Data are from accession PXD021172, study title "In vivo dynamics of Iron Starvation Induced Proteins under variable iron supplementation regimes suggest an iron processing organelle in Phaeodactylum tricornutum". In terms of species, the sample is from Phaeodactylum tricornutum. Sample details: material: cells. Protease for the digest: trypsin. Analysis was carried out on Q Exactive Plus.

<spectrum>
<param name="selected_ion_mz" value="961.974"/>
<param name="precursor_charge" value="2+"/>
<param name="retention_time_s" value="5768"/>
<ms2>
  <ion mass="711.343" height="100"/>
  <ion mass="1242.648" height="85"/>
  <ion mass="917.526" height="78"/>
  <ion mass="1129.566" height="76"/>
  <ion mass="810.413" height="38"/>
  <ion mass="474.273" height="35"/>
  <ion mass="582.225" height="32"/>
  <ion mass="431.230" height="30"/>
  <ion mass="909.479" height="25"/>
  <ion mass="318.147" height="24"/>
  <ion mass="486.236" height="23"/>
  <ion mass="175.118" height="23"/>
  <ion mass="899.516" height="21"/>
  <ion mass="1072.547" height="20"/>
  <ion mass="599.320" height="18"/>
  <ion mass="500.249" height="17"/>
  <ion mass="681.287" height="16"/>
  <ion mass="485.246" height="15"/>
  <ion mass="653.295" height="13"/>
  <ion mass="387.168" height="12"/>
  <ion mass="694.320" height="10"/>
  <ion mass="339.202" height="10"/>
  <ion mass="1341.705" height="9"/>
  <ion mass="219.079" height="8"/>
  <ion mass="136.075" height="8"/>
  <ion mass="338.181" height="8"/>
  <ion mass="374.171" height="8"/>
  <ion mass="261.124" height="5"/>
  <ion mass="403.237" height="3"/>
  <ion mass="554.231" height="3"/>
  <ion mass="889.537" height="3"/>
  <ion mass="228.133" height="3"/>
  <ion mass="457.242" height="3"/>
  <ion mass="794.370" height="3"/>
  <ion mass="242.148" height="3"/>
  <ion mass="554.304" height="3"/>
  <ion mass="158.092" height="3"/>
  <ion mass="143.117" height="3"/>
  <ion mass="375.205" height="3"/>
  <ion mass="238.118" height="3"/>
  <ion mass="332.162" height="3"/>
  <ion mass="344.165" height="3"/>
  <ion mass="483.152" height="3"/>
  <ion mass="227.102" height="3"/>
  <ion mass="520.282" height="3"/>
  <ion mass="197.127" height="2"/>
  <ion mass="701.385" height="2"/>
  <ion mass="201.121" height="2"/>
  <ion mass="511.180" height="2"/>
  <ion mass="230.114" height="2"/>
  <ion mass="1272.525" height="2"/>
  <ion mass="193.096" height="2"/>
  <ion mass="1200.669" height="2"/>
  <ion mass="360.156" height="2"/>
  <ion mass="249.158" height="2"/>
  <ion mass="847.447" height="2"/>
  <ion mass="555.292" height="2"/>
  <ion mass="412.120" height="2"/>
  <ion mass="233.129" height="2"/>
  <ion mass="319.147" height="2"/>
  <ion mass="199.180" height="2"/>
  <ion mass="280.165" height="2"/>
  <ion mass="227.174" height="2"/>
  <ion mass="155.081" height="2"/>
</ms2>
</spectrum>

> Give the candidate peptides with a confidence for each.
VAM[Oxidation]LC[Trioxidation]VIGYVVPEFYR
Reliability: 0.90
Lower-ranked matches: -

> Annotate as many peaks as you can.
175.118  y1
338.181  y2
485.246  y3
711.343  y5
810.413  y6
909.479  y7
1072.547  y8
1129.566  y9
1242.648  y10
1341.705  y11
318.147  b3
431.230  b4
582.225  b5
681.287  b6
794.370  b7
158.092  y1-NH3
694.320  y5-NH3
143.117  a2
403.237  a4
554.231  a5
653.295  a6
197.127  int(VP)
219.079  int(AM[Oxidation])
227.102  int(PE)
233.129  int(M[Oxidation]L-CO)
261.124  int(M[Oxidation]L)
332.162  int(AM[Oxidation]L)
374.171  int(PEF)
412.120  int(M[Oxidation]LC[Trioxidation])
483.152  int(AM[Oxidation]LC[Trioxidation])
136.075  Y immonium

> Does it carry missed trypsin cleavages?
Count: 0.

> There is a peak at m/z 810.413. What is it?
The peak at m/z 810.413 is the ion y6, which here means the last 6 residues (VPEFYR), charge 1+.